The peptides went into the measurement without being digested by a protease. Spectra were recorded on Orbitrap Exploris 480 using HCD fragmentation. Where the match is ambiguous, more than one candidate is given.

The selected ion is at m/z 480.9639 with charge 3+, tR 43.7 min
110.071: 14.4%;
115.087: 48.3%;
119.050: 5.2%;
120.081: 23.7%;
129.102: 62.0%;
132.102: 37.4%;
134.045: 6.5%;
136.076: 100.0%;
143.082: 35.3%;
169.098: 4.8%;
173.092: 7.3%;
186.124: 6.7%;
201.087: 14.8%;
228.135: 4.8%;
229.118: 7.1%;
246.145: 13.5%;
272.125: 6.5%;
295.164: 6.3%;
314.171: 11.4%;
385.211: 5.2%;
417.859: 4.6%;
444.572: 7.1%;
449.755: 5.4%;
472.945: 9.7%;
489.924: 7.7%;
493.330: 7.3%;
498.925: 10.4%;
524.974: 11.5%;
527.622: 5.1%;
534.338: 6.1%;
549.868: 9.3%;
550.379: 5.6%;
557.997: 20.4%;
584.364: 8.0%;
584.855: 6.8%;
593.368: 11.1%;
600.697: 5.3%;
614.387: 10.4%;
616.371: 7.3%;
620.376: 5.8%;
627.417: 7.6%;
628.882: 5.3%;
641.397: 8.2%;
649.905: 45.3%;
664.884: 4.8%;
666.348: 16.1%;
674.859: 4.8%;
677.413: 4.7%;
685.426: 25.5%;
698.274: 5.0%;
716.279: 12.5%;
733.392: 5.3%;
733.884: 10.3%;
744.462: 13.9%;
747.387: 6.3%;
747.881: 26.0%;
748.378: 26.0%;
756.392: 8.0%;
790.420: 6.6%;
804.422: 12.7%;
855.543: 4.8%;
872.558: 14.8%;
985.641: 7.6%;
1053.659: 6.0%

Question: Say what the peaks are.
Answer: a2 (115.087), y11 2+ (649.905), y1 (132.102), b2 (143.082), y12 2+ (685.426), y7 (872.558), y6 (744.462), y2 (246.145), int(AEL) (314.171), y10 2+ (614.387), y9 2+ (549.868), y11-NH3 2+ (641.397), y8 (985.641), y5 (616.371), y2-NH3 (229.118), a3 (186.124), int(AAE) (272.125), int(AAEL) (385.211), y2-H2O (228.135)

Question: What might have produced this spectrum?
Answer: AAAELLKKEKINI
Probability: 0.99

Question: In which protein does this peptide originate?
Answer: Transketolase (TKT, P29401, Homo sapiens), residues 517 to 529.